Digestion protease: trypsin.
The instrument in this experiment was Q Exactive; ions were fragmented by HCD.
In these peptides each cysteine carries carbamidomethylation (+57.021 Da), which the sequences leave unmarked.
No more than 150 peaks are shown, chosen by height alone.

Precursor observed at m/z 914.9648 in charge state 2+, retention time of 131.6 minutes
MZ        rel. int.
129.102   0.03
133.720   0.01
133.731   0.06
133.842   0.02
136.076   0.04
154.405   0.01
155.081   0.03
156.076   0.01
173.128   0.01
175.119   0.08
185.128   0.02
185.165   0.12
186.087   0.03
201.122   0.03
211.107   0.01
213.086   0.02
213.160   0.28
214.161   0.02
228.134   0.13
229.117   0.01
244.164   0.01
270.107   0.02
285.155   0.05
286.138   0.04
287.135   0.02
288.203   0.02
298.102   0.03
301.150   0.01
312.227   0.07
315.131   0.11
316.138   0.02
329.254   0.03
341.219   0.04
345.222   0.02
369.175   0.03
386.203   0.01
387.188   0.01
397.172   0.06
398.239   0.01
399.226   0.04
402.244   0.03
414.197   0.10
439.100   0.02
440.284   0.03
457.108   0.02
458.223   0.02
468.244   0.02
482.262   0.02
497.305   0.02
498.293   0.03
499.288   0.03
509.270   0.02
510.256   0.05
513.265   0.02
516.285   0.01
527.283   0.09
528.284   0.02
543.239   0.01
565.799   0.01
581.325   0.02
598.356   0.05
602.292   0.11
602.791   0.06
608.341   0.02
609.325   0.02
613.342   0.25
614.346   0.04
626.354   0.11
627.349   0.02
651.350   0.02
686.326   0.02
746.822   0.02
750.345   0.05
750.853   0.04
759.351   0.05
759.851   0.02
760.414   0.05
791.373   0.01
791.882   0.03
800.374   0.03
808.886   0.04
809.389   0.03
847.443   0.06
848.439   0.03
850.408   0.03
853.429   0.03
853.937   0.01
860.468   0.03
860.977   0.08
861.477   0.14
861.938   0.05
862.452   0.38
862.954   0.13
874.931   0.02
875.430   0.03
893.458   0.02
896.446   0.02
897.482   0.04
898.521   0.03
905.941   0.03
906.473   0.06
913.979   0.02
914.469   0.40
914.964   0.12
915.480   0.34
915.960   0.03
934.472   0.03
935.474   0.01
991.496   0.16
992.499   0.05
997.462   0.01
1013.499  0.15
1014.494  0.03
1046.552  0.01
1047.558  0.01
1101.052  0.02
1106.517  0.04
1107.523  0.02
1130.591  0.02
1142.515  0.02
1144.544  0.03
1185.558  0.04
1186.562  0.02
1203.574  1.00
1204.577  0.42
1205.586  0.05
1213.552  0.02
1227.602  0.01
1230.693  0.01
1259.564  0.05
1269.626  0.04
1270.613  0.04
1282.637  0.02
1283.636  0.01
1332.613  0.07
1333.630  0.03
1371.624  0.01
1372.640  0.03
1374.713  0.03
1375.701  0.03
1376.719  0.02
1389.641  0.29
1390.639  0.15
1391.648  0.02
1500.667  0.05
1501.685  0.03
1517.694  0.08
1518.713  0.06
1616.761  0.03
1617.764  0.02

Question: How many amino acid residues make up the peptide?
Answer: 18 residues.

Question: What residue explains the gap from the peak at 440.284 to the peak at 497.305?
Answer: The spacing comes out at 57.021. That corresponds to glycine (G), residue mass 57.021.

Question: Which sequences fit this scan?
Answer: {"VLVQGEPDGSSFPNGGIR": "99%"}

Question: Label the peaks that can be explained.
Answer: y1 = 175.12; a2 = 185.17; int. QG = 186.09; int. PD = 213.09; b2 = 213.16; b2 13C = 214.16; int. VQ = 228.13; int. PDG = 270.11; int. VQG = 285.16; y2 = 288.20; b3 = 312.23; int. QGE = 315.13; int. LVQ = 341.22; y3 = 345.22; int. LVQG = 398.24; y4 = 402.24; int. VQGE = 414.20; b4 = 440.28; b5 = 497.31; y5 = 516.29; a6 = 598.36; y12++ = 602.29; y12++ 13C = 602.79; b6-H2O = 608.34; b6-NH3 = 609.33; y6 = 613.34; y6 13C = 614.35; b6 = 626.35; y14-H2O++ = 686.33; y15-H2O++ = 750.35; y15-H2O++ 13C = 750.85; y15++ = 759.35; y15++ 13C = 759.85; y7 = 760.41; y16-NH3++ = 800.37; y16++ = 808.89; y16++ 13C = 809.39; y8 = 847.44; y8 13C = 848.44; prec++ = 914.96; y9 = 934.47; y9 13C = 935.47; y10 = 991.50; y10 13C = 992.50; y11 = 1106.52; y11 13C = 1107.52; y12-H2O = 1185.56; y12-H2O 13C = 1186.56; y12 = 1203.57; y12 13C = 1204.58; y12 13C2 = 1205.59; y13 = 1332.61; y14-H2O = 1371.62; y14 = 1389.64; y14 13C = 1390.64; y14 13C2 = 1391.65; y15-NH3 = 1500.67; y15 = 1517.69; y16 = 1616.76; y16 13C = 1617.76

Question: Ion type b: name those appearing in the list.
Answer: b2, b3, b4, b5 and b6.

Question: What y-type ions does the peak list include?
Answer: y1, y2, y3, y4, y5, y6, y7, y8, y9, y10, y11, y12, y13, y14, y15 and y16.